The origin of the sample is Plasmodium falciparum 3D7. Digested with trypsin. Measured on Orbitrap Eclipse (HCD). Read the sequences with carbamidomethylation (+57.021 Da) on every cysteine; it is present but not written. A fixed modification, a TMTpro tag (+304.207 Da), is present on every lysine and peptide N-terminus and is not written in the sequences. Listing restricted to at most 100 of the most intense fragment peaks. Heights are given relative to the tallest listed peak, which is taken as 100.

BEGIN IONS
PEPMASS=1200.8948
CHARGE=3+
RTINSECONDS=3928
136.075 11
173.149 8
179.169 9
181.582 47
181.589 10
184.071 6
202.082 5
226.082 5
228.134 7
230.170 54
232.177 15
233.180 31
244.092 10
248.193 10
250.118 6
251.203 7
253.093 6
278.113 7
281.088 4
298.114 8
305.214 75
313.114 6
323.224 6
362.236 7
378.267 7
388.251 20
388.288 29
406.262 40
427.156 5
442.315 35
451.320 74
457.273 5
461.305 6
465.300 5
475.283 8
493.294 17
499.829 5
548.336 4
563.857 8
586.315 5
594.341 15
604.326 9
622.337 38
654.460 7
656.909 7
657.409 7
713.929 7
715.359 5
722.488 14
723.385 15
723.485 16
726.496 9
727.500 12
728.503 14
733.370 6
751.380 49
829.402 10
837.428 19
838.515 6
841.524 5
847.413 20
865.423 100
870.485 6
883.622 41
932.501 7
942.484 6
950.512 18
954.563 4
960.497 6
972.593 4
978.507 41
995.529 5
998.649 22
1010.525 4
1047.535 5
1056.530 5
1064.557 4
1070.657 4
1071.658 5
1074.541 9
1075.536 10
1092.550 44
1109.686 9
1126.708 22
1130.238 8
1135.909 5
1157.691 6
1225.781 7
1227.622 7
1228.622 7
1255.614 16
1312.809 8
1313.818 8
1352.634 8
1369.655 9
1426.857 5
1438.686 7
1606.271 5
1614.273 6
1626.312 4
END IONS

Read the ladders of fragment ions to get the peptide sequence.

The neutral mass is 3599.663 Da for the 3+ precursor at m/z 1200.8948.

y ladder from the C-terminus, baseline water + proton = 19.018:
y1 451.320: +432.302 = K(+304.21)
y2 883.622: +432.302 = K(+304.21)
y3 998.649: +115.027 = D
y4 1126.708: +128.059 = Q
y5 1225.781: +99.073 = V
y6 1312.809: +87.028 = S
y7 1426.857: +114.048 = N
From the final y ion to the full peptide (MH+): 2173.81 = an unread stretch

b ions, from the N-terminus, starting at a proton (1.007):
b1 406.262: +405.255 = T with the terminal +304.21
b2 493.294: +87.032 = S
b3 622.337: +129.043 = E
b4 751.380: +129.043 = E
b5 865.423: +114.043 = N
b6 978.507: +113.084 = L/I
b7 1092.550: +114.043 = N
b8 1255.614: +163.064 = Y
b9 1369.655: +114.041 = N

From b 1369.655, y 1426.857 and the neutral mass: 805.17 = an unread stretch

From these steps alone: TSEENLNYN[805.17 Da]NSVQDKK. Each L may be isoleucine.

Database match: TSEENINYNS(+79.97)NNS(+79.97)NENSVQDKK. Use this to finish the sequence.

- S(+79.97)NNS(+79.97)NE: calculated 805.168, observed 805.17
Total: 3599.660 Da calculated, 3599.663 Da from the precursor.

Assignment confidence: firm, 99%
Peak identities:
136.075	imm Y
184.071	internal-NS-H2O
202.082	internal-NS
226.082	internal-EN-H2O
228.134	internal-NI
244.092	internal-EN
250.118	internal-NY-CO
278.113	internal-NY
305.214	whole tag
378.267	a1
406.262	b1
442.315	y2++
451.320	y1
465.300	a2
475.283	b2-H2O
493.294	b2
499.829	y3++
548.336	internal-DK
563.857	y4++
594.341	a3
604.326	b3-H2O
622.337	b3
656.909	y6++
657.409	y6++ isotope
713.929	y7++
723.385	a4
733.370	b4-H2O
751.380	b4
837.428	a5
847.413	b5-H2O
865.423	b5
883.622	y2
950.512	a6
960.497	b6-H2O
978.507	b6
998.649	y3
1064.557	a7
1074.541	b7-H2O
1075.536	b7-H2O isotope
1092.550	b7
1109.686	y4-NH3
1126.708	y4
1225.781	y5
1227.622	a8
1228.622	a8 isotope
1255.614	b8
1312.809	y6
1313.818	y6 isotope
1352.634	b9-NH3
1369.655	b9
1426.857	y7
1438.686	b10-H3PO4